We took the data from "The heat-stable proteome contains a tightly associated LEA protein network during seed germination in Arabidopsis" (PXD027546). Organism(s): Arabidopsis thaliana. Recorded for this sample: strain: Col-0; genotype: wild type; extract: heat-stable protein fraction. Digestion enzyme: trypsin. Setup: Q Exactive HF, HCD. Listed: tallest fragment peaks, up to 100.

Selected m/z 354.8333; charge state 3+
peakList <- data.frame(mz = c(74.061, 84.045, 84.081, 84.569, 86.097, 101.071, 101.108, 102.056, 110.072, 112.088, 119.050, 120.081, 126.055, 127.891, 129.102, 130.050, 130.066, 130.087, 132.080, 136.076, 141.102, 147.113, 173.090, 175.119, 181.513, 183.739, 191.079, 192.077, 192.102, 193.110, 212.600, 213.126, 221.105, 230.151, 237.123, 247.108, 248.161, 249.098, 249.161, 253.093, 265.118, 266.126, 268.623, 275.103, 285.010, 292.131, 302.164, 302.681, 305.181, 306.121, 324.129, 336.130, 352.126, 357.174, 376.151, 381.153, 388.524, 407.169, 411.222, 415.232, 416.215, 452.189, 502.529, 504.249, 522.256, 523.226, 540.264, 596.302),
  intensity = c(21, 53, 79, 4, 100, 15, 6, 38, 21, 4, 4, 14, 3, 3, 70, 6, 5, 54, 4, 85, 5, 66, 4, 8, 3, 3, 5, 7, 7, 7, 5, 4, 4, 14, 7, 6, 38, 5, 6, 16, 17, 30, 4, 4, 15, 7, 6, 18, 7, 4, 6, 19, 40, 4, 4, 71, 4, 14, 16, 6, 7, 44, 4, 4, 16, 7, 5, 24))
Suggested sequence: (+57.02)-AHDAAEYTK
Estimated confidence: 45%
Close rivals: AH(+57.02)DAAEYTK [30%]
The site of the modification is ambiguous.
Neutral mass: 1061.478 Da
Fragment matches, taking the likeliest candidate: 74.061 (y1^2+), 84.045 (E-H2O immonium), 84.081 (K-NH3 immonium), 101.071 (a1), 101.108 (K immonium), 102.056 (E immonium), 110.072 (H immonium), 129.102 (y1-H2O), 130.087 (y1-NH3), 136.076 (Y immonium), 147.113 (y1), 191.079 (b3^2+), 230.151 (y2-H2O), 237.123 (internal YT-CO), 247.108 (internal YT-H2O), 248.161 (y2), 253.093 (internal HD), 265.118 (internal YT), 266.126 (b2), 324.129 (internal HDA), 381.153 (b3), 411.222 (y3), 452.189 (b4), 522.256 (y4-H2O), 523.226 (b5), 540.264 (y4)